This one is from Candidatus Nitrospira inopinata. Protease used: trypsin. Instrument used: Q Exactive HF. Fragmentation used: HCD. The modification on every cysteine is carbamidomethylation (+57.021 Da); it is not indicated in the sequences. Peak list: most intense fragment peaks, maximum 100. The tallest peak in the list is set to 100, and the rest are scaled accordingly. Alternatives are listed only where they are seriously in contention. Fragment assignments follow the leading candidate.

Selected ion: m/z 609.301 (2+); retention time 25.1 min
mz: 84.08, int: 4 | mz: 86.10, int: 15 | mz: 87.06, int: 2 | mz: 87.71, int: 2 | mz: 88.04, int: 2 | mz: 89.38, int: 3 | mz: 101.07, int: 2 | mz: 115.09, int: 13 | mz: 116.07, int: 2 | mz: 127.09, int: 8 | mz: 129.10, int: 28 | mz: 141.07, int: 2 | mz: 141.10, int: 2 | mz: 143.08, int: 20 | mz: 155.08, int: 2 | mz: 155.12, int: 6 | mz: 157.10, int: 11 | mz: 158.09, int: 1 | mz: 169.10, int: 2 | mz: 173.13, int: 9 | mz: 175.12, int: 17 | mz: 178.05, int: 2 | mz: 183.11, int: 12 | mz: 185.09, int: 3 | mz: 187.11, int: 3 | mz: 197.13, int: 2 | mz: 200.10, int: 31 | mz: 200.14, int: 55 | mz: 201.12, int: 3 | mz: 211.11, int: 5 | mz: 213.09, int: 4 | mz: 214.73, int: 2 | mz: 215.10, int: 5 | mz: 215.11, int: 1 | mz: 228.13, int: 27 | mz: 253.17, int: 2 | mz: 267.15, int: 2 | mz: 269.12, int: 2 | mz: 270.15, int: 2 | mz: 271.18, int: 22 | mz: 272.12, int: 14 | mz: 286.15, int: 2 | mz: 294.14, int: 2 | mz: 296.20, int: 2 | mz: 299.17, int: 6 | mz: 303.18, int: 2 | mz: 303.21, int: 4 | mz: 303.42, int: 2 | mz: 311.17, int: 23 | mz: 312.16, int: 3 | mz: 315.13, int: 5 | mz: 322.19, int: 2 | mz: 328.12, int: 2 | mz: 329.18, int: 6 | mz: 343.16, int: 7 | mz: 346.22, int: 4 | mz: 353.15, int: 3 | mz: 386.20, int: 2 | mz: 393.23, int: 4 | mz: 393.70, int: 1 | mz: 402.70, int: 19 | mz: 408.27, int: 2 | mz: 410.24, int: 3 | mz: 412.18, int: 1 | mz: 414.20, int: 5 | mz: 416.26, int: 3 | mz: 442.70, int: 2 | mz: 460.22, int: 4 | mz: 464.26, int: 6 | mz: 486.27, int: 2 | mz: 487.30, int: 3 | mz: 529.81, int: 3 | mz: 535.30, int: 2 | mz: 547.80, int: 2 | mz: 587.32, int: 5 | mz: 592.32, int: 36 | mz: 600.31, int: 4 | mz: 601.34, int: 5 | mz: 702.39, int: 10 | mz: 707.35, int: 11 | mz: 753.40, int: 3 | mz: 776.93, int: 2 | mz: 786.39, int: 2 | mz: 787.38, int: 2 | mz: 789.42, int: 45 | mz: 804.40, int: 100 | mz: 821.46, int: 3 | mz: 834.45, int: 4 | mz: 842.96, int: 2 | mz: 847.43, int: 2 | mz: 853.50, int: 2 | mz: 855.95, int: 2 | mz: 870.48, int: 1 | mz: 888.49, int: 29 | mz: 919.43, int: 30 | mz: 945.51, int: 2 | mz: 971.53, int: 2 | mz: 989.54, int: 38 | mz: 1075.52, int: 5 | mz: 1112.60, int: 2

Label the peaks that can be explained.
175.12: y1+ +R, 322.19: y2+ +F, 393.23: y3+ +A, 464.26: y4+ +A, 535.30: y5+ +A, 592.32: y6+ +G, 707.35: y7+ +D, 804.40: y8+ +P, 402.70: y8++, 919.43: y9+ +D, 460.22: y9++, 1075.52: y11+ +GV, 143.08: b2+ +AA, 200.10: b3+ +G, 299.17: b4+ +V, 414.20: b5+ +D, 158.09: y1-NH3+, 786.39: y8-H2O+, 787.38: y8-NH3+, 393.70: y8-H2O++, 115.09: a2+, 271.18: a4+, 386.20: a5+, 272.12: internal GVD, 312.16: internal VDP, 315.13: internal DGAA, 328.12: internal DPD, 343.16: internal AGVD, 412.18: internal PDGAA, 88.04: imm. D

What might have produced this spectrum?
AAGVDPDGAAAFR [99%]
Probable second peptide in the scan: NLTVSTNALQR, charge 2, m/z 608.84; its peaks: 228.13: b2+, 303.18: y2+, 329.18: b3+, 416.26: y3+, 487.30: y4+, 601.34: y5+, 702.39: y6+, 789.42: y7+, 888.49: y8+, 989.54: y9+